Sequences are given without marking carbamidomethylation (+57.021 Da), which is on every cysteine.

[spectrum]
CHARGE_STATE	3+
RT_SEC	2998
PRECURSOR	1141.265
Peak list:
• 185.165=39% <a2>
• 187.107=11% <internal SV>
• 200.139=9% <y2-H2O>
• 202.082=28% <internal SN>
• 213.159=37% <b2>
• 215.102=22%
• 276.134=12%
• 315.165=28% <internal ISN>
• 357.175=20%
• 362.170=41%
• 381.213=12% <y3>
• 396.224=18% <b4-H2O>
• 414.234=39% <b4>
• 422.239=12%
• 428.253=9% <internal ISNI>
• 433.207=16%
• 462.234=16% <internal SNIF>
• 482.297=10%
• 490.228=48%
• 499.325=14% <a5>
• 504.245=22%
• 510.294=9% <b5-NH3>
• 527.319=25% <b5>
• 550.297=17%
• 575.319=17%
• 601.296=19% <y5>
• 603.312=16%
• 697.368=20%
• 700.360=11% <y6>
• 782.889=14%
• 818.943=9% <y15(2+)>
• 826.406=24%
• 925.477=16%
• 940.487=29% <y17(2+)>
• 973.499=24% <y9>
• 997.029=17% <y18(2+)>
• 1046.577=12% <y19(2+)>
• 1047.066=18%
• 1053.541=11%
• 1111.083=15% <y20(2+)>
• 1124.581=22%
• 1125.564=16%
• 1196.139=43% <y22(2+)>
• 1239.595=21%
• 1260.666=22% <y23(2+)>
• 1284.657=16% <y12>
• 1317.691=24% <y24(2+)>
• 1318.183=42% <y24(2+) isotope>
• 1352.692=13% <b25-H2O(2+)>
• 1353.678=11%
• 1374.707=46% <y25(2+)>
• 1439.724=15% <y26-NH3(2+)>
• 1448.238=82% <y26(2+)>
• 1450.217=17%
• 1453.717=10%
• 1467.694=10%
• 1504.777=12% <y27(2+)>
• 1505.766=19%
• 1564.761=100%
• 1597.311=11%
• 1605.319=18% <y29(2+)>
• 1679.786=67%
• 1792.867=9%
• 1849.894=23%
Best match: VISNIFNNEGLEVLGWRPVPVDSSVVGYYAK [99%]
Theoretical neutral mass: 3420.7718 Da | Explained intensity: 52% | Backbone bonds with an ion: 17 of 30
Looks chimeric with: DVFAGIDPDLDAQVEFGAFQK, 2+, precursor 1141.55. Ions: b2 215.10; b3 362.17; y3 422.24; b4 433.21; b5 490.23; y5 550.30; b6 603.31; y6 697.37; y7 826.41; y8 925.48; y9 1053.54; y10 1124.58; y11 1239.60; y14 1564.76; y15 1679.79; y16 1792.87; y17 1849.89

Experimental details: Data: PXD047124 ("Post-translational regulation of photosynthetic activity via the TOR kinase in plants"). Source species: Nicotiana benthamiana. Sample details: material: leaf; treatment: biotin labelling; time: 2 h; extract: streptavidin enrichment of biotinylated proteins. Peptides were generated by digestion with trypsin. MS instrument: Q Exactive | fragmentation: HCD.